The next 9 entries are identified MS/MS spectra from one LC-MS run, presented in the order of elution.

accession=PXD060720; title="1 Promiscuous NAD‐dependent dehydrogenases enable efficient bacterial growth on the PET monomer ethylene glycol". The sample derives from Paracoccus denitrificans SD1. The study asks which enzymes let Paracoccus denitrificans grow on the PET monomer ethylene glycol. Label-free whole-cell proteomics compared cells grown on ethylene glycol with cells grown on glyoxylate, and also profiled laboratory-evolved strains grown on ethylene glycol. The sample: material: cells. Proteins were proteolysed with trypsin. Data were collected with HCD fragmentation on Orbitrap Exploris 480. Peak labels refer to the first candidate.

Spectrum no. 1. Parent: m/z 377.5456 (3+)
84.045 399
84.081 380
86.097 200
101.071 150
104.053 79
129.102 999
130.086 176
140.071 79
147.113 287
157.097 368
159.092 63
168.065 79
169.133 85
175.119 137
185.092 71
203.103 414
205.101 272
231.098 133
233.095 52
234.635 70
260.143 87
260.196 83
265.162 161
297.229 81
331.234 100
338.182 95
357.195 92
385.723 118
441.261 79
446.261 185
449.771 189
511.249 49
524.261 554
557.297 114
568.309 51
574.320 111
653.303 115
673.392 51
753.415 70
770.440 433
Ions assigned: 84.045 is imm Q-NH3; 84.081 is imm K-NH3; 86.097 is imm L/I; 101.071 is imm Q; 104.053 is imm M; 129.102 is y1-H2O; 130.086 is y1-NH3; 147.113 is y1; 205.101 is a2; 233.095 is b2; 260.196 is y2; 331.234 is y3; 357.195 is MKP internal; 385.723 is y7²⁺; 441.261 is y8-NH3²⁺; 446.261 is y4; 449.771 is y8²⁺; 511.249 is PVQDA internal; 557.297 is y5-NH3; 574.320 is y5; 673.392 is y6; 753.415 is y7-NH3; 770.440 is y7
Rank 1: TMKPVQDALK (prob. 0.99)
Bond coverage: 8 of 9
Protein: Chaperone protein DnaK (dnaK, A1B4E9)

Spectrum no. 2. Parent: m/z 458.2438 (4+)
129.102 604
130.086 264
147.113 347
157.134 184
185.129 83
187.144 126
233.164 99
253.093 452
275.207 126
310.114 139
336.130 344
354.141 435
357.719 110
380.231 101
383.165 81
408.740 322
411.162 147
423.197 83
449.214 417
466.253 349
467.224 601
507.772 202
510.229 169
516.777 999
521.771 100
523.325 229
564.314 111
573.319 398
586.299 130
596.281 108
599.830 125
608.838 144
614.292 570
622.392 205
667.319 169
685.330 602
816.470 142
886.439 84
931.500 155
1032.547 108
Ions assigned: 129.102 is y1-H2O; 130.086 is y1-NH3; 147.113 is y1; 157.134 is AL-CO internal; 185.129 is AL internal; 253.093 is b2; 275.207 is y2; 310.114 is DGH internal; 336.130 is b3-H2O; 354.141 is b3; 380.231 is y6²⁺; 408.740 is y7²⁺; 411.162 is TDGH internal; 449.214 is b4-H2O; 466.253 is y8²⁺; 467.224 is b4; 507.772 is y9-H2O²⁺; 516.777 is y9²⁺; 523.325 is y4; 564.314 is y10-H2O²⁺; 573.319 is y10²⁺; 586.299 is a5; 596.281 is b5-H2O; 599.830 is y11-H2O²⁺; 608.838 is y11²⁺; 614.292 is b5; 622.392 is y5; 667.319 is b6-H2O; 685.330 is b6; 816.470 is y7; 931.500 is y8; 1032.547 is y9
Rank 1: DHTLFALTDGHVTFKK (prob. 0.99)
Bond coverage: 13 of 15
Protein: Large ribosomal subunit protein bL27 (rpmA, A1B9H4)

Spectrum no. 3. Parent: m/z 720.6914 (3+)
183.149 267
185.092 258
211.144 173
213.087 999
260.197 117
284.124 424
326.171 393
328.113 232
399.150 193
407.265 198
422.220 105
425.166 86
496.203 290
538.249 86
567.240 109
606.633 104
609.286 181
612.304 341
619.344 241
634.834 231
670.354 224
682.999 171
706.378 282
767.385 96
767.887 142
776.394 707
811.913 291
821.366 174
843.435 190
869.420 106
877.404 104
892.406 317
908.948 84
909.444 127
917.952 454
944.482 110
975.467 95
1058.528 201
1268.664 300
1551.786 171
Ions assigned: 183.149 is a2; 185.092 is SP internal; 211.144 is b2; 213.087 is PD internal; 260.197 is y2; 284.124 is PDA internal; 326.171 is b3; 328.113 is DPD internal; 399.150 is DPDA internal; 407.265 is y3; 422.220 is y7²⁺; 425.166 is PDPD internal; 496.203 is PDPDA internal; 538.249 is b5; 567.240 is PDAPDA internal; 609.286 is b6; 612.304 is y17³⁺; 619.344 is y5; 634.834 is y11²⁺; 670.354 is y12²⁺; 682.999 is y19³⁺; 706.378 is y6; 767.385 is y14-H2O²⁺; 767.887 is y14-NH3²⁺; 776.394 is y14²⁺; 811.913 is y15²⁺; 821.366 is b8; 843.435 is y7; 869.420 is y16²⁺; 877.404 is b17²⁺; 892.406 is b9; 908.948 is y17-H2O²⁺; 909.444 is y17-NH3²⁺; 917.952 is y17²⁺; 944.482 is y8; 975.467 is y18²⁺; 1058.528 is y9; 1268.664 is y11; 1551.786 is y14
Rank 1: LPDPDAPDAPLNTHSPDFLK (prob. 0.98)
Bond coverage: 15 of 19
Protein: Glutathione S-transferase, C-terminal domain (Pden_1834, A1B337)

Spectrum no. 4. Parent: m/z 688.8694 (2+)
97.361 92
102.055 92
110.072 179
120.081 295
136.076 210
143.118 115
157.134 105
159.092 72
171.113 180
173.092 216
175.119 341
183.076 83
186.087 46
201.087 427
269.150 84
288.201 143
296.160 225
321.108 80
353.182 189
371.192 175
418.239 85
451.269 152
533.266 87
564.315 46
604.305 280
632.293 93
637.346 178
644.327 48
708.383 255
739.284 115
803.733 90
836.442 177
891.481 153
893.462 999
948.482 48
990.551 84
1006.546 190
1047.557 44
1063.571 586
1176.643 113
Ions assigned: 102.055 is a1; 136.076 is imm Y; 143.118 is LG-CO internal; 159.092 is imm W; 171.113 is LG internal; 173.092 is a2; 175.119 is y1; 183.076 is b2-H2O; 186.087 is GQ internal; 201.087 is b2; 288.201 is y2; 296.160 is b3-H2O; 353.182 is b4-H2O; 371.192 is b4; 451.269 is y3; 637.346 is y4; 708.383 is y5; 836.442 is y6; 893.462 is y7; 1006.546 is y8; 1063.571 is y9; 1176.643 is y10
Rank 1: EALGLGQAWYIR (prob. 0.99)
Bond coverage: 10 of 11
Protein: Binding-protein-dependent transport systems inner membrane component (Pden_0607, A1AZM5)

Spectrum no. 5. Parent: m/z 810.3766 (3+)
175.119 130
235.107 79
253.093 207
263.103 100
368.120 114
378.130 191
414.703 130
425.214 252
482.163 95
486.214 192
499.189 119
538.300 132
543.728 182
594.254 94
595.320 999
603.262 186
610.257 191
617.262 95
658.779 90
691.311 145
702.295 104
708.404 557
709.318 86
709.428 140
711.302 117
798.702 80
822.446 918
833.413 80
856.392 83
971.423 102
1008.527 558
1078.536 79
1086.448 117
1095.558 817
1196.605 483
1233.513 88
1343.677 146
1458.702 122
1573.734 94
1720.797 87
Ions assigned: 175.119 is y1; 235.107 is FD-CO internal; 253.093 is b2; 263.103 is FD internal; 368.120 is b3; 378.130 is FDD internal; 425.214 is y3; 482.163 is b4; 486.214 is b8²⁺; 538.300 is y4; 543.728 is b9²⁺; 595.320 is y5; 610.257 is b5; 617.262 is b10²⁺; 658.779 is b11-H2O²⁺; 691.311 is b6-H2O; 702.295 is b12-H2O²⁺; 708.404 is y6; 711.302 is b12²⁺; 822.446 is y7; 856.392 is b7; 971.423 is b8; 1008.527 is y8; 1078.536 is y9-NH3; 1086.448 is b9; 1095.558 is y9; 1196.605 is y10; 1233.513 is b10; 1343.677 is y11; 1458.702 is y12; 1573.734 is y13; 1720.797 is y14
Rank 1: HDDNKVFDDFTSWNLGLSYR (prob. 0.99)
Bond coverage: 17 of 19
Protein: TonB-dependent receptor (Pden_1368, A1B1S5)

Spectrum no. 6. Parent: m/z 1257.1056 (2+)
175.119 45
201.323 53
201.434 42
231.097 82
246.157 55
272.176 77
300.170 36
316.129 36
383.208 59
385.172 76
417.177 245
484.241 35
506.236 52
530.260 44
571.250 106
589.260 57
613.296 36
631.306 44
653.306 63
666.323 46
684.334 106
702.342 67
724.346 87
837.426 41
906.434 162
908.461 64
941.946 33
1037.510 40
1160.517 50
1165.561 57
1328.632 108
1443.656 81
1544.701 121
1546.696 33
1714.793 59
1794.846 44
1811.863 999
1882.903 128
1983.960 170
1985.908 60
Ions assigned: 175.119 is y1; 231.097 is b2; 246.157 is y2; 272.176 is WI-CO internal; 300.170 is WI internal; 316.129 is EW internal; 417.177 is b3; 484.241 is PGLTD internal; 506.236 is y4; 530.260 is b4; 613.296 is b5-H2O; 631.306 is b5; 653.306 is y5; 684.334 is b6-H2O; 702.342 is b6; 724.346 is y6; 837.426 is y7; 906.434 is y16²⁺; 908.461 is y8; 941.946 is y17²⁺; 1037.510 is y9; 1165.561 is y10; 1328.632 is y11; 1443.656 is y12; 1544.701 is y13; 1714.793 is y15; 1794.846 is y16-NH3; 1811.863 is y16; 1882.903 is y17; 1983.960 is y18
Rank 1: TEWITAPGLTDYQEALAFMEAR (prob. 0.99)
Bond coverage: 18 of 21
Protein: Octanoyltransferase (lipB, A1B3D5)

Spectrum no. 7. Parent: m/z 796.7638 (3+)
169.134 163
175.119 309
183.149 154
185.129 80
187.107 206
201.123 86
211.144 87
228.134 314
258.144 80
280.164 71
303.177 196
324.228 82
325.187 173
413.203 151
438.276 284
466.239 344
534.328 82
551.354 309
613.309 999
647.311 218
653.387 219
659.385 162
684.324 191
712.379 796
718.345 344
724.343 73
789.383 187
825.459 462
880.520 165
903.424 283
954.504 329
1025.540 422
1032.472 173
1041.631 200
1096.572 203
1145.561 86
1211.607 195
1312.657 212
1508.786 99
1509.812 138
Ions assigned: 175.119 is y1; 183.149 is PL-CO internal; 201.123 is TV internal; 211.144 is PL internal; 228.134 is b2; 303.177 is y2; 324.228 is PLI internal; 325.187 is b3; 413.203 is PVTD internal; 438.276 is b4; 466.239 is y3; 534.328 is b5-NH3; 551.354 is b5; 613.309 is y4; 653.387 is PLITVE internal; 712.379 is y5; 825.459 is y6; 880.520 is b8; 954.504 is y7; 1025.540 is y8; 1096.572 is y9; 1211.607 is y10; 1312.657 is y11; 1508.786 is y13
Rank 1: INPLITVEPVTDAAELVFYQR (prob. 0.99)
Bond coverage: 16 of 20
Protein: Regulatory protein, LuxR (Pden_0081, A1AY54)

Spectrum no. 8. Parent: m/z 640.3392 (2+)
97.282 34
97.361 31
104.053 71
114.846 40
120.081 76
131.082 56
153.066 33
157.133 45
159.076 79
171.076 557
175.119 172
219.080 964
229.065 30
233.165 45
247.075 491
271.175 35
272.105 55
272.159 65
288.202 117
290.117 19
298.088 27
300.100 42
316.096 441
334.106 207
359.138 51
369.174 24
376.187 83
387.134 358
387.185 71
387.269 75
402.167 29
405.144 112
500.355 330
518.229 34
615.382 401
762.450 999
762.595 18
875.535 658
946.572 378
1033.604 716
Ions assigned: 104.053 is imm M; 120.081 is imm F; 131.082 is SA-CO internal; 159.076 is SA internal; 175.119 is y1; 219.080 is a2; 229.065 is b2-H2O; 247.075 is b2; 271.175 is y2-NH3; 272.105 is MSA-H2O internal; 272.159 is SAL internal; 288.202 is y2; 290.117 is MSA internal; 316.096 is b3-H2O; 334.106 is b3; 376.187 is LFD internal; 387.134 is b4-H2O; 387.269 is y3; 405.144 is b4; 500.355 is y4; 518.229 is b5; 615.382 is y5; 762.450 is y6; 875.535 is y7; 946.572 is y8; 1033.604 is y9
Rank 1: DMSALFDLVLR (prob. 0.99)
Bond coverage: 9 of 10
Protein: Large ribosomal subunit assembly factor BipA (bipA, A1B997)

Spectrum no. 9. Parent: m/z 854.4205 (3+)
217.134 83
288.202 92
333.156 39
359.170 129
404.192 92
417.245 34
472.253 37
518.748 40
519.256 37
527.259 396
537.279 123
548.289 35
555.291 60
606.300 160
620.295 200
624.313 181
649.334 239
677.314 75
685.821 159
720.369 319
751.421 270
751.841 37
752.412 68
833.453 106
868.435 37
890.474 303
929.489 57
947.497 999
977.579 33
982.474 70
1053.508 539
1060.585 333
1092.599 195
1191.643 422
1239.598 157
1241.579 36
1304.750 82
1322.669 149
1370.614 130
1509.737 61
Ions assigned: 288.202 is y2; 359.170 is PFN internal; 417.245 is y3; 518.748 is b11-NH3²⁺; 527.259 is b11²⁺; 537.279 is b6; 548.289 is y4; 606.300 is b7-H2O; 620.295 is b12²⁺; 624.313 is b7; 649.334 is y5; 677.314 is b13-NH3²⁺; 685.821 is b13²⁺; 720.369 is y6; 833.453 is y7; 868.435 is b9; 890.474 is y8; 929.489 is y9-H2O; 947.497 is y9; 982.474 is b10; 1053.508 is b11; 1060.585 is y10; 1239.598 is b12; 1322.669 is y12; 1370.614 is b13
Rank 1: HTGGAISPFNAWMMLGGLATMELR (prob. 0.99)
Bond coverage: 16 of 23
Protein: O-succinylhomoserine sulfhydrylase (metZ, A1BA18)
Looks chimeric with: GFGAALVDLLPVGGFFK, 2+, precursor 854.48. Ions: 333.156 is b4; 404.192 is b5; 555.291 is y5; 977.579 is y9